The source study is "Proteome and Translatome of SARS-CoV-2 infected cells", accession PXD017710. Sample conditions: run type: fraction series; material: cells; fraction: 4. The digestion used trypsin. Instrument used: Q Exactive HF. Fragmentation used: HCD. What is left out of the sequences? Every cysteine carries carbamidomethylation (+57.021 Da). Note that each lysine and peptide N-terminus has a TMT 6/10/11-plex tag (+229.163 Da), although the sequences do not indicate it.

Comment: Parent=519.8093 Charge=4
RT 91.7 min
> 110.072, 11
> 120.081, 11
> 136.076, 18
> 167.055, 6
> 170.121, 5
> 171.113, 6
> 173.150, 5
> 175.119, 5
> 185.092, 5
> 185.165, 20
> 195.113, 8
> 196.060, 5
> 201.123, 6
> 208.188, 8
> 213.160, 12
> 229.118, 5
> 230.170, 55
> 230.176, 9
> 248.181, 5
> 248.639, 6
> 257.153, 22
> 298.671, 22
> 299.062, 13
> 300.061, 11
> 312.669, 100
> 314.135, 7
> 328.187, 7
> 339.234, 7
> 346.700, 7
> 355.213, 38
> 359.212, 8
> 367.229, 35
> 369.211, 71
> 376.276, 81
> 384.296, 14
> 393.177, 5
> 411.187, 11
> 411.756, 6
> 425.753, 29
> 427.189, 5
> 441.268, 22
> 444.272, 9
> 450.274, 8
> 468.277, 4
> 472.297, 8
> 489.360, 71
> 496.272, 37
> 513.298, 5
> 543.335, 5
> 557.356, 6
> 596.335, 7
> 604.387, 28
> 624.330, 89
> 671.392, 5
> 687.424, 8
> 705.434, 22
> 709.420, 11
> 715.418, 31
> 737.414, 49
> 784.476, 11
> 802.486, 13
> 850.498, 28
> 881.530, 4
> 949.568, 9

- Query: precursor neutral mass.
  It is 2075.208 Da, since (m/z − 1.00728) × 4 gives that value.

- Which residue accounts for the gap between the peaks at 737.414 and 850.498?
  Gap: 113.084 | Match: leucine or isoleucine (L/I) | Residue mass: 113.084

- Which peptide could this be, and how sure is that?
  HEQILVLDPPTDLK (0.99)

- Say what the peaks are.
  y1 (376.276), y2 (489.360), y3 (604.387), y4 (705.434), y5 (802.486), y6^2 (450.274), b1 (367.229), b2 (496.272), b2^2 (248.639), b3 (624.330), b3^2 (312.669), b4 (737.414), b4^2 (369.211), b5 (850.498), b5^2 (425.753), b6 (949.568), y4-H2O (687.424), y5-H2O (784.476), y6-H2O (881.530), y6-H2O^2 (441.268), a1 (339.234), a2 (468.277), a3 (596.335), a4 (709.420), int LV-CO (185.165), int PP (195.113), int LD-CO (201.123), int LV (213.160), int LD (229.118), int PTD (314.135), int VLD (328.187), int DPPT (411.187), immonium H (110.072), whole tag (230.170)

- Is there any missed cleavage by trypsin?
  No missed sites.

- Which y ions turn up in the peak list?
  y1, y2, y3, y4, y5 and y6.

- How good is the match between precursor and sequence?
  From the calculated m/z, 519.8081, an error of +2.3 ppm follows.